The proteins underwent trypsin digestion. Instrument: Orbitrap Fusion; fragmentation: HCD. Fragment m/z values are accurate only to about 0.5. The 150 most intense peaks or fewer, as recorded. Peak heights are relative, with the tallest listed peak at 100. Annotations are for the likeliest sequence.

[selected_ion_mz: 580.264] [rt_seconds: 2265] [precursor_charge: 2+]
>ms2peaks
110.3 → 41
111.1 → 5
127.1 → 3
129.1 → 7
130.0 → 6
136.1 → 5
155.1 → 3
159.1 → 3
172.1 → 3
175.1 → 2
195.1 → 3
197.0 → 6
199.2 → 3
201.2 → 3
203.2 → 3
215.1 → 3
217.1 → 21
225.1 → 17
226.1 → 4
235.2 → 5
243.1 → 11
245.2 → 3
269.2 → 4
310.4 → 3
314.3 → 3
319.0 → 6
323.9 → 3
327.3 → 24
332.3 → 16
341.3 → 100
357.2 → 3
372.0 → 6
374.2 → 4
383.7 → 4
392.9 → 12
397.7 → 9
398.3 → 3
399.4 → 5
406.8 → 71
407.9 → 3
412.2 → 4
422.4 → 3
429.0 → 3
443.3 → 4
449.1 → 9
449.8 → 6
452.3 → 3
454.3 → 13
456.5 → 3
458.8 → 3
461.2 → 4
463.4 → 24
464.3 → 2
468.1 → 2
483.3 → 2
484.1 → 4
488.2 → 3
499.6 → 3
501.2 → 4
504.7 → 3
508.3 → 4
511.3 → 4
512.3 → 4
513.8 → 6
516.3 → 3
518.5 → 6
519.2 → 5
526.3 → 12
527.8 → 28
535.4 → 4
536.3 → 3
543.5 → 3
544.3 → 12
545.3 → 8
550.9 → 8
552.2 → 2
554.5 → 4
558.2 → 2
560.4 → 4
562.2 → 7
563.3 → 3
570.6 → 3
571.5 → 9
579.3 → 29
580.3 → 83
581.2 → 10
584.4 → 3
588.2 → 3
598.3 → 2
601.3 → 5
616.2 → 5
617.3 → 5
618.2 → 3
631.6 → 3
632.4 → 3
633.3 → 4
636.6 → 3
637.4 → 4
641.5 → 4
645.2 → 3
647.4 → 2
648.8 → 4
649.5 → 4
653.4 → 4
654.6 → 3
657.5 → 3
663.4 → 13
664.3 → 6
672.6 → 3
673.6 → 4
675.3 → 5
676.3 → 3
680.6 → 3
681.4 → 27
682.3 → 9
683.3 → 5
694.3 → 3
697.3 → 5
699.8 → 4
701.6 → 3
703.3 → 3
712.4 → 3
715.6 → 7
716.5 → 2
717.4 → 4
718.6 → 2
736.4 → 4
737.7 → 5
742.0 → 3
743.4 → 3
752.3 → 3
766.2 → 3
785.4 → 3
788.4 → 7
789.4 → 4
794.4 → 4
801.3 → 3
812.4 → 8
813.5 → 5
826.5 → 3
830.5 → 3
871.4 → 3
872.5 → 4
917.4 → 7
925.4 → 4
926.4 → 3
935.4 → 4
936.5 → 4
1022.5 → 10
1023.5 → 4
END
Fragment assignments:
| m/z | ion |
|---|---|
| 217.1 | y2-H2O |
| 225.1 | b2 |
| 235.2 | y2 |
| 341.3 | b6++ |
| 406.8 | b7++ |
| 443.3 | b4 |
| 463.4 | b8++ |
| 526.3 | b5-H2O |
| 527.8 | b9++ |
| 544.3 | b5 |
| 571.5 | p-H2O++ |
| 598.3 | y5-H2O |
| 663.4 | b6-H2O |
| 664.3 | b6-H2O 13C |
| 681.4 | b6 |
| 682.3 | b6 13C |
| 717.4 | y6 |
| 788.4 | y7 |
| 789.4 | y7 13C |
| 794.4 | b7-H2O |
| 812.4 | b7 |
| 813.5 | b7 13C |
| 917.4 | y8-H2O |
| 925.4 | b8 |
| 1022.5 | y9 |
| 1023.5 | y9 13C |
Assignment: HSFATHMLES
Certainty: 99%
Alternative assignments: nothing close
Calculated monoisotopic mass: 1158.5128 Da; Intensity explained: 38%; Backbone bonds with an ion: 9 of 9; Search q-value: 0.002; Observed mass: 1158.513 Da